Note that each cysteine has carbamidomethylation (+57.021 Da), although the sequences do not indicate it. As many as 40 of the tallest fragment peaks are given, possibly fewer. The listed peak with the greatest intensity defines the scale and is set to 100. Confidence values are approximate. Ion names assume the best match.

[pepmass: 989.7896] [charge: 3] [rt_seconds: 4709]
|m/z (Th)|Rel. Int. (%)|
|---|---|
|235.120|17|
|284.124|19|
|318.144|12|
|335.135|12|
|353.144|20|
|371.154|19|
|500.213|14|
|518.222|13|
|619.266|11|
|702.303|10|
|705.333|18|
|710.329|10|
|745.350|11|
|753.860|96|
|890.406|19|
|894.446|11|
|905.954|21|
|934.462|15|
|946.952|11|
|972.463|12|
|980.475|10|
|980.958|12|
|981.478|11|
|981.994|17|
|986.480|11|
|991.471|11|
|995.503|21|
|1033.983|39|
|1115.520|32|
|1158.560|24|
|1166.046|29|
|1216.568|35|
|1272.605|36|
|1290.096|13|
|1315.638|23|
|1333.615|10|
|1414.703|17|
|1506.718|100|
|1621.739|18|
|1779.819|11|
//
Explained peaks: internal-PH at 235.120, b3-18 at 284.124, b4-18 at 371.154, b5-18 at 518.222, b6-18 at 619.266, y11^2 at 705.333, y12-17^2 at 745.350, y12^2 at 753.860, y15^2 at 890.406, y7 at 894.446, y16^2 at 946.952, y17-18^2 at 981.478, y8 at 995.503, y18^2 at 1033.983, y19^2 at 1115.520, y9 at 1158.560, y20^2 at 1166.046, y21^2 at 1216.568, y10 at 1272.605, y22^2 at 1290.096, y23^2 at 1333.615, y12 at 1506.718, y13 at 1621.739, y15 at 1779.819
Peptide: EATSFTTYSSLSADPHNYTMQEFALR
Chance of being right: 99%
Modifications: none; Chemical formula: C130H191N33O45S; Monoisotopic mass: 2966.3393 Da; Mass error: +2.6 ppm; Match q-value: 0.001; Protein match: Myosin XVB (Myo15b, I7HPW8); Precursor neutral mass: 2966.347 Da; Residues the ladder does not order: E1-T3, S12-A13, M20-R26

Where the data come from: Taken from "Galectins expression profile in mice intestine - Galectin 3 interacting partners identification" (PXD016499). The sample was sourced from Mus musculus. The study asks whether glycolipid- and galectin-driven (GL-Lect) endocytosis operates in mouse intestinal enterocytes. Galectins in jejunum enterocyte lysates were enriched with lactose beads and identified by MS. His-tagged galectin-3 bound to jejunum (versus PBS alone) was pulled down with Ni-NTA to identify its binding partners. For digestion, trypsin was used. Fragmentation mode: HCD.